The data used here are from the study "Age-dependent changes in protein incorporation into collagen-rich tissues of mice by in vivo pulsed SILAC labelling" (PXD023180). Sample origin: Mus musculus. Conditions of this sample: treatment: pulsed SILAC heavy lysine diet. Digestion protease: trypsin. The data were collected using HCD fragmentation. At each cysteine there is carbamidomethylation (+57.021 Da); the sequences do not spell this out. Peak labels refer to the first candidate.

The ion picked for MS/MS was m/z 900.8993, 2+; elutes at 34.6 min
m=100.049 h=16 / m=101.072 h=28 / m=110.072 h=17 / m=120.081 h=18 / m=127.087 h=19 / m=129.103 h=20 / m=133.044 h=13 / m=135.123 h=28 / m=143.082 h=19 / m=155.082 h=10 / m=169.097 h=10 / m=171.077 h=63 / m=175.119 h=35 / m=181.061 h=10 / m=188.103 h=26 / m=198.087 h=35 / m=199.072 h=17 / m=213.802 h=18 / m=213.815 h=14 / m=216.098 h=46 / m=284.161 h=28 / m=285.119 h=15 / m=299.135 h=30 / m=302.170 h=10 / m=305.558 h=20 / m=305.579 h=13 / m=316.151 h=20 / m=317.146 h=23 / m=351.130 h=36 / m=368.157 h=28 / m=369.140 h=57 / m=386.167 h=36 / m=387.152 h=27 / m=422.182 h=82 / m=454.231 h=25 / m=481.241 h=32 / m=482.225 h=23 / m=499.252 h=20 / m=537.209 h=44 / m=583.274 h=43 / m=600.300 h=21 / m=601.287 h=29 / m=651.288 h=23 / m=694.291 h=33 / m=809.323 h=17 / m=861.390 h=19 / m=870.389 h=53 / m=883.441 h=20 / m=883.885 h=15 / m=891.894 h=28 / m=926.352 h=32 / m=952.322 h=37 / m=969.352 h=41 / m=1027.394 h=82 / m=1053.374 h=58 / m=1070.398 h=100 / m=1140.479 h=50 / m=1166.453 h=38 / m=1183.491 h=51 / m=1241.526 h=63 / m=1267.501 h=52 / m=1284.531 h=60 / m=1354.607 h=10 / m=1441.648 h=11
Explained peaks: y1 at 175.119 | y3 at 422.182 | y4 at 537.209 | y5 at 694.291 | y6 at 809.323 | y7 at 969.352 | y8 at 1070.398 | y9 at 1183.491 | y10 at 1284.531 | b2 at 216.098 | b3 at 317.146 | y7-NH3 at 952.322 | y8-NH3 at 1053.374 | y9-NH3 at 1166.453 | y10-NH3 at 1267.501 | b2-H2O at 198.087 | b2-NH3 at 199.072 | b3-H2O at 299.135 | b4-H2O at 386.167 | b4-NH3 at 387.152 | b5-H2O at 499.252 | b6-H2O at 600.300 | b6-NH3 at 601.287 | a1 at 101.072 | a2 at 188.103 | p-H2O++ at 891.894 | int(TSL-H2O) at 284.161 | int(TSL) at 302.170 | immonium C(cam) at 133.044
Call: QSTSLTLTCDR[+0.9840]DCSR
Posterior probability: 90%
Alternatives: none close
Modified residues: citrullination on R11 | Formula: C68H117N23O30S2 | Share of listed intensity explained: 53% | Cleavages seen: 11 of 14 | Protein's organism: Mus musculus